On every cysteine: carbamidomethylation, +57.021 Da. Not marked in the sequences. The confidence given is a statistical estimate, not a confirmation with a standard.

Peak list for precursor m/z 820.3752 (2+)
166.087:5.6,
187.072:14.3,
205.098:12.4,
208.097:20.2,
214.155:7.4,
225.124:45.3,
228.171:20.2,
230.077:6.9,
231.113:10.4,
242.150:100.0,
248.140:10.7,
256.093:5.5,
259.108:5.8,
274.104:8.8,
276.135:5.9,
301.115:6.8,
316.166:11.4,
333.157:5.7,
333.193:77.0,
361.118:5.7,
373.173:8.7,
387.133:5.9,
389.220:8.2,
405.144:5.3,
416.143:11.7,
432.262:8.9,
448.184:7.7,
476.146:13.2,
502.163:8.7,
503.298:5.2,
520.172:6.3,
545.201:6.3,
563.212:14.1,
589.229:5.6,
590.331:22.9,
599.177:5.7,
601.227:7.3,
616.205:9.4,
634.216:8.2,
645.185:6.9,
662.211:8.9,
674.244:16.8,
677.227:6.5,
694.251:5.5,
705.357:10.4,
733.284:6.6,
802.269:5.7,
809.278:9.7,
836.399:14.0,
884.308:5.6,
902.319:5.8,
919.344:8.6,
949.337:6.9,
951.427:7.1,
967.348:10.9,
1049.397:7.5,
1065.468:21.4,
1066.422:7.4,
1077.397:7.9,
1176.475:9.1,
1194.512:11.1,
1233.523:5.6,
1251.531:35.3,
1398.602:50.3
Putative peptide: IQFGENDMDSAVKW, very strong, 99%
Calculated monoisotopic mass: 1638.7348 Da
Precursor mass error: +0.6 ppm
Intensity explained: 70%
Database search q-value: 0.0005
Protein match: Elongation factor Ts, mitochondrial (tsfm-1, Q20819)
Organism: Caenorhabditis elegans
Neutral mass: 1638.736 Da
Residues the ladder does not order: I1-Q2
Explained peaks:
205.098  y1
333.193  y2
432.262  y3
503.298  y4
590.331  y5
705.357  y6
836.399  y7
951.427  y8
1065.468  y9
1194.512  y10
1251.531  y11
1398.602  y12
242.150  b2
389.220  b3
316.166  y2-NH3
1233.523  y11-H2O
225.124  b2-NH3
214.155  a2
187.072  int. GE
228.171  int. VK
230.077  int. ND
248.140  int. QF-CO
256.093  int. DSA-H2O
274.104  int. DSA
276.135  int. QF
301.115  int. GEN
333.157  int. QFG
361.118  int. NDM
373.173  int. DSAV
405.144  int. MDSA
416.143  int. GEND
448.184  int. FGEN
476.146  int. NDMD

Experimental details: Taxon: Caenorhabditis elegans. Sample details: strain: syp-4::ha(ie29); gfp::cosa-1(meIs8); genotype: HA-tagged SYP-4, GFP-tagged COSA-1; material: meiotic nuclei from germline; time: young adult (48 hours after L1); medium: peptone-enriched nematode growth medium with E. coli OP50; treatment: bait: anti-HA antibody (SYP-4::HA); extract: anti-HA immunoprecipitation, in-gel digestion. Proteins were digested with chymotrypsin.